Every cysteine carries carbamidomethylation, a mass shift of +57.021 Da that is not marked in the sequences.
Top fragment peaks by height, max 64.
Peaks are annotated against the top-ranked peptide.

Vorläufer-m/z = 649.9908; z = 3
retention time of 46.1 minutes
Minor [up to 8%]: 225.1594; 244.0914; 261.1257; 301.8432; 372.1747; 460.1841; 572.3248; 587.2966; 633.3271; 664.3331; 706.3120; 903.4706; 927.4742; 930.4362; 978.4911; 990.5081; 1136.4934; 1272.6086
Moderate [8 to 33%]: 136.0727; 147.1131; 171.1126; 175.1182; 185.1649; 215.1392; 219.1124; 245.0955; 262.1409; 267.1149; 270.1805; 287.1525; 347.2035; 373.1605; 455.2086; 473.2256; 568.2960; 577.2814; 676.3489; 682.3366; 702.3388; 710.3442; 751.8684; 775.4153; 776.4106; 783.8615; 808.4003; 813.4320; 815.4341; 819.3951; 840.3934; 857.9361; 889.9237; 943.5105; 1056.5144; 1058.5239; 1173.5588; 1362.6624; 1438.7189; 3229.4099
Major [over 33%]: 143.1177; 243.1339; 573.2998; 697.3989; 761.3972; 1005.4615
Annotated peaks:
mz,ion
147.1131,y1 +K
262.1409,y2 +D
577.2814,y5 +SVE
676.3489,y6 +V
775.4153,y7 +V
903.4706,y8 +Q
990.5081,y9 +S
1362.6624,y12 +PM[Oxidation]Q
243.1339,b2 +LE
372.1747,b3 +E
473.2256,b4 +T
1173.5588,b10
1272.6086,b11 +V
455.2086,b4-H2O
568.2960,b5-H2O
215.1392,a2
460.1841,int PM[Oxidation]QS
Likeliest peptide: LEETIPM[Oxidation]QSQVVSVEDK
Probability correct: 99%
Chemical formula: C82H138N20O32S; Monoisotopic mass: 1946.9507 Da; Precursor mass error: -0.1 ppm; Source protein: Importin-95 (SMACR_05454, A0A8S8ZI08); Protein positions: 555-571; Species: Sordaria macrospora; Measured neutral mass: 1946.951 Da; Order taken from the database: L1-E2, P6-Q8, S13-E15

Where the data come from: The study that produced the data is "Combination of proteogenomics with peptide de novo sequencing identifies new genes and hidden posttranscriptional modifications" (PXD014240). Biological source: Sordaria macrospora. Sample details: strain: R19027 (wild type); genotype: wild type; genome: PRJNA391581; material: mycelium; time: 7 days; medium: BMM liquid medium; method: trypsin digestion, pH 8. Enzyme used for proteolysis: trypsin.